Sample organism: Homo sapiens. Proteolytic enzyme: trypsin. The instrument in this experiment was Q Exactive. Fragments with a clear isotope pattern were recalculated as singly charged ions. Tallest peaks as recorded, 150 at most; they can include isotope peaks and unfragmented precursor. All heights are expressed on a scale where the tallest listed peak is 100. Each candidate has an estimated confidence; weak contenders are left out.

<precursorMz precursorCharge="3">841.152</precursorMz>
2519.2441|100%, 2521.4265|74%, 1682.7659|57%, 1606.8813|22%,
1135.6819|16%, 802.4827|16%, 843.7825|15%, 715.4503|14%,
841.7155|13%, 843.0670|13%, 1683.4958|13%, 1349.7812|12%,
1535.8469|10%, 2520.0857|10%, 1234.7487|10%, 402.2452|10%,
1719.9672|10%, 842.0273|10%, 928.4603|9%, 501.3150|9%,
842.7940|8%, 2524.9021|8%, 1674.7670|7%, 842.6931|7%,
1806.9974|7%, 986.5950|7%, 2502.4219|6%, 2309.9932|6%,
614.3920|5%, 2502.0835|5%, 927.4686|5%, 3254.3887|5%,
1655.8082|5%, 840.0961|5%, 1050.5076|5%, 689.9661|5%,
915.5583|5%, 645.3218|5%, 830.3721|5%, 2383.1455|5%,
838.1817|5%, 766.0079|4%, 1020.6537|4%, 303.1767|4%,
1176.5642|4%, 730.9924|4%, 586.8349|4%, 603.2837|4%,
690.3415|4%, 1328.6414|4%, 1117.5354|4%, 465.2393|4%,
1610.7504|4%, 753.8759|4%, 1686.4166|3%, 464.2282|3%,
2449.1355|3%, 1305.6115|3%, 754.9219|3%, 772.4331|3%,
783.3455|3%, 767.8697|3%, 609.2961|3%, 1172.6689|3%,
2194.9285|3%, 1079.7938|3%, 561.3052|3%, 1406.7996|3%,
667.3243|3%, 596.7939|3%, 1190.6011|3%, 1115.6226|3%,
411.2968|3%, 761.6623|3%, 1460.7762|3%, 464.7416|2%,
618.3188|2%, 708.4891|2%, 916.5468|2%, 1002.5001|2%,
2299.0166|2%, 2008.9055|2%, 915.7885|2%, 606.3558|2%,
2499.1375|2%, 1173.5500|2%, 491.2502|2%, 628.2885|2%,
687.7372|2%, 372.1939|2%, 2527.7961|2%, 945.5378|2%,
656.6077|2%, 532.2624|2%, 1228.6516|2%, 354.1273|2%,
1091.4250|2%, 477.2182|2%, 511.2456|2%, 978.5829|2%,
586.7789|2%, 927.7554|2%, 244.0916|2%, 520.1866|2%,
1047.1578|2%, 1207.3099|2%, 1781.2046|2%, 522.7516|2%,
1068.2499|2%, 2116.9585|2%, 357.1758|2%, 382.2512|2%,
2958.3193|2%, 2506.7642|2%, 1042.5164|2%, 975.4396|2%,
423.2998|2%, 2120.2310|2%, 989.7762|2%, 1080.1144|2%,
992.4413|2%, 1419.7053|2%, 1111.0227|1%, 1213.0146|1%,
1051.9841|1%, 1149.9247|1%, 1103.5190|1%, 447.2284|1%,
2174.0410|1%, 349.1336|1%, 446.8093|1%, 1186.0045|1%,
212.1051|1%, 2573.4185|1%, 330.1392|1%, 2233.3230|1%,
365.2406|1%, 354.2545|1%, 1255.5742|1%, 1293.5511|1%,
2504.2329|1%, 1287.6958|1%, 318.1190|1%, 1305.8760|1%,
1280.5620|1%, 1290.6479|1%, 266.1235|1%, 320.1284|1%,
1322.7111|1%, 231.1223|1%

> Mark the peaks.
2521.4265 → precursor+
1606.8813 → b15+
1135.6819 → b10+
802.4827 → y7+
715.4503 → y6+
1349.7812 → b12+
1535.8469 → b14+
1234.7487 → b11+
402.2452 → y3+
1719.9672 → b16+
501.3150 → y4+
1806.9974 → b17+
986.5950 → y9+
614.3920 → y5+
915.5583 → y8+
1020.6537 → b9+
586.8349 → y11++
1172.6689 → y11+
1406.7996 → b13+
382.2512 → b3+
423.2998 → internal PLVI
354.2545 → b6++
1287.6958 → y12+

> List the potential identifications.
RKPLVIIAEDVDGEALSTLVLNR - near certain, 99%

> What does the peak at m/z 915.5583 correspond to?
For m/z 915.5583, the assignment is y8+: the last 8 residues (LSTLVLNR), charge 1+.